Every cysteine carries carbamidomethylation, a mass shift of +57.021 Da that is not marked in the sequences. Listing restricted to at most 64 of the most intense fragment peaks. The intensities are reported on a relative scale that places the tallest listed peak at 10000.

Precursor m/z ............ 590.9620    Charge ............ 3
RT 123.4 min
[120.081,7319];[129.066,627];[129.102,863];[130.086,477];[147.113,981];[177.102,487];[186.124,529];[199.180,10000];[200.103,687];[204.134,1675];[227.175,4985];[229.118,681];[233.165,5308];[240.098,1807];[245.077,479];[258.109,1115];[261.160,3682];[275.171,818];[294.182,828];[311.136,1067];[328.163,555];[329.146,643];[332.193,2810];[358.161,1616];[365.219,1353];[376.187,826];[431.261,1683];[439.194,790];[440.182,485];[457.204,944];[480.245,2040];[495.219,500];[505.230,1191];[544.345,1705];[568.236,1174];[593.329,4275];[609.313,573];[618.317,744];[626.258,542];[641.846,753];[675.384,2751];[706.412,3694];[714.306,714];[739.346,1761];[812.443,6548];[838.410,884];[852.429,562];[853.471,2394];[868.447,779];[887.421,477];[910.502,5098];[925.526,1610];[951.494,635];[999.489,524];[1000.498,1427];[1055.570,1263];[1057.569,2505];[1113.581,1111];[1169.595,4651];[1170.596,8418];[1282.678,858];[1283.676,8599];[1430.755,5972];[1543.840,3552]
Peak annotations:
147.113	y1 +K
294.182	y2 +F
365.219	y3 +A
480.245	y4 +D
593.329	y5 +L
706.412	y6 +L
910.502	y8 +GF
1057.569	y9 +F
258.109	b2 +EQ
329.146	b3 +A
457.204	b4 +Q
714.306	b6 +EQ
129.102	y1-H2O
130.086	y1-NH3
240.098	b2-H2O
311.136	b3-H2O
439.194	b4-H2O
440.182	b4-NH3
568.236	b5-H2O
328.163	int QAQ
120.081	imm F
Likeliest peptide: EQAQEQFGFLLDAFK 99%
Share of listed intensity explained: 28%
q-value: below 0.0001
Precursor neutral mass: 1769.864 Da
Likely co-fragmented peptide: IILFIDEIHMLVGAGK [z=3] - y2 204.134, b2 227.175, y3 275.171, y4 332.193, y5 431.261, y6 544.345, y7 675.384, y8 812.443, y9 925.526, y11 1169.595, y12 1282.678

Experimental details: The sample was sourced from Staphylococcus aureus. The sample was digested using trypsin. Tandem mass spectra were obtained on Orbitrap Fusion Lumos.